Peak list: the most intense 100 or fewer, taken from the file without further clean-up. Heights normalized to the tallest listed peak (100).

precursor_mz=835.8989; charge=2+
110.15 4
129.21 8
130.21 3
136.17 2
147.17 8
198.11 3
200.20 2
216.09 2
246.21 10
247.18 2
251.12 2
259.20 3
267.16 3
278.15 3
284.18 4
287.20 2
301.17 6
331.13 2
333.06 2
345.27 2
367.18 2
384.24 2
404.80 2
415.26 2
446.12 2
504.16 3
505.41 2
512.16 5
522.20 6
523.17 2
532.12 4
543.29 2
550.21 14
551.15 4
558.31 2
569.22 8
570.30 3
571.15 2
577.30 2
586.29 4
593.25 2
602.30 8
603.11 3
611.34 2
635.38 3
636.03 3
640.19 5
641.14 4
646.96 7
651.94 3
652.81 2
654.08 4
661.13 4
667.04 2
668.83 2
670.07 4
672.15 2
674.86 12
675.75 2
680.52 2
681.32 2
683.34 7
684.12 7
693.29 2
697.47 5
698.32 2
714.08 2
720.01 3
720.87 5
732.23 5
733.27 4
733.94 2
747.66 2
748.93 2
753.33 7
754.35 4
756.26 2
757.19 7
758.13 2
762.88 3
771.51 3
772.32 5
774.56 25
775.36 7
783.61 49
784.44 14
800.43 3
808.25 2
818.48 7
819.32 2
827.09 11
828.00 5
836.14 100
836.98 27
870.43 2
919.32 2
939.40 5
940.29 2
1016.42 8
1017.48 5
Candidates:
  ASGADSKDWLAGPHMK (confidence 99%)
PTMs: none
Precursor mass error: -3.0 ppm
Explained intensity: 15%
Cleavages seen: 10 of 15
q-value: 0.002
Neutral mass: 1669.783 Da
Cleavage: one end was not made by the enzyme
What each peak is:
ion	m/z
imm H	110.15
y1	147.17
b3-H2O	198.11
b3	216.09
y2	278.15
b4	287.20
b5-H2O	384.24
y3	415.26
y4	512.16
y5	569.22
y5 iso1	570.30
y6	640.19
b14++	697.47
b8	732.23
y7	753.33
y7 iso1	754.35
p-H2O++	827.09
y8	939.40
y8 iso1	940.29

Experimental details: Cleaved with trypsin. Fragmentation = HCD. Low-resolution MS/MS; allow 0.5 m/z on fragment masses.